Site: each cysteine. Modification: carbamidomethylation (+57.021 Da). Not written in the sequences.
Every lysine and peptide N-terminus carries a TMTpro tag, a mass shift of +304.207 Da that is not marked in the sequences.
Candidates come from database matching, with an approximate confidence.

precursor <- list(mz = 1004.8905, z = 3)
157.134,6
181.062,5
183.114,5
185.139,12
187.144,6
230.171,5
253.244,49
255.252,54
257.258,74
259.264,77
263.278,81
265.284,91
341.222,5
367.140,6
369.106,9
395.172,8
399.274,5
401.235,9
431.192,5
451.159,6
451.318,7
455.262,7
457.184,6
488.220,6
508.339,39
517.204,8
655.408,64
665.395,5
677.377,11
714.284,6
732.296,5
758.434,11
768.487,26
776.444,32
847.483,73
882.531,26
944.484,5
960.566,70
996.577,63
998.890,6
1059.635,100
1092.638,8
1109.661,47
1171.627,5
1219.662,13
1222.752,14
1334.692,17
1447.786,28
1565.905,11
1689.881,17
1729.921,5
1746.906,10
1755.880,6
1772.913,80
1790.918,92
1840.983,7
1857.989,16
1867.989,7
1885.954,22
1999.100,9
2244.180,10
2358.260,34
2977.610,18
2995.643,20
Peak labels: 1059.635 [b(8)]; 1790.918 [b(14)]; 1772.913 [b(14)-H2O]; 847.483 [b(6)]; 960.566 [b(7)]; 655.408 [y(3)]; 996.577 [y(6)]; 1109.661 [y(7)]; 508.339 [y(2)]; 2358.260 [b(19)]; 776.444 [b(5)]; 1447.786 [b(11)]; 882.531 [y(5)]; 768.487 [y(4)]; 1334.692 [b(10)]; 1689.881 [b(13)]; 1222.752 [y(8)]; 1219.662 [b(9)]; 758.434 [b(5)-H2O]; 677.377 [b(4)]; 1565.905 [y(11)]; 1999.100 [b(16)-H2O]; 517.204 [int. CDIQ]; 1092.638 [y(7)-NH3]; 455.262 [int. IINN]; 451.318 [y(1)]; 998.890 [parent-H2O 3+]
Shortlist:
* VDASVALVCDIQNTIINNLFGK	0.99
Formula: C121[13C]14H224N30[15N]4O40S
Calculated monoisotopic mass: 3011.6611 Da
Mass error: -3.8 ppm
Matched intensity: 57%
Cleavages seen: 17 of 21
Precursor neutral mass: 3011.650 Da
Residues the ladder does not order: V1-S4, Q12-N13

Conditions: Derived from Cricetulus griseus. Sample details: run type: fraction series; strain: CHO-K1 GS; material: cells; extract: tryptic peptides, high pH reversed-phase fraction; fraction: fraction 4. The sample was digested using trypsin. Source instrument: timsTOF Pro.